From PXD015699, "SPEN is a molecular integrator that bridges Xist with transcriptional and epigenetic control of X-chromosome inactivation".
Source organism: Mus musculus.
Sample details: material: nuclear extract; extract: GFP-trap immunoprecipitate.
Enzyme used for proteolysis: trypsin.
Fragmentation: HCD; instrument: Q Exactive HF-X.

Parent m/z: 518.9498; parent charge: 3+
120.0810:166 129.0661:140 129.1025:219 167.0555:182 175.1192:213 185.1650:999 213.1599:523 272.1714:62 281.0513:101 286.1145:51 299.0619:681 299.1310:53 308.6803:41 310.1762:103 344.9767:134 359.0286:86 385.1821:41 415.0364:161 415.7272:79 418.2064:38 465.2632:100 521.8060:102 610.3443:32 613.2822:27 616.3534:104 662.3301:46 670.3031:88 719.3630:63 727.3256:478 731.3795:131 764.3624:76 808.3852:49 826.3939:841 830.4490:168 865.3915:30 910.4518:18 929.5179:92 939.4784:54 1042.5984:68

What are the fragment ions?
175.1192 (y1 +R), 616.3534 (y5), 308.6803 (y5++), 731.3795 (y6 +D), 830.4490 (y7 +V), 415.7272 (y7++), 929.5179 (y8 +V), 465.2632 (y8++), 1042.5984 (y9 +L), 521.8060 (y9++), 129.0661 (b2 +GA)

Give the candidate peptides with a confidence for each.
GAGNNVLVVDGQQKR - 99%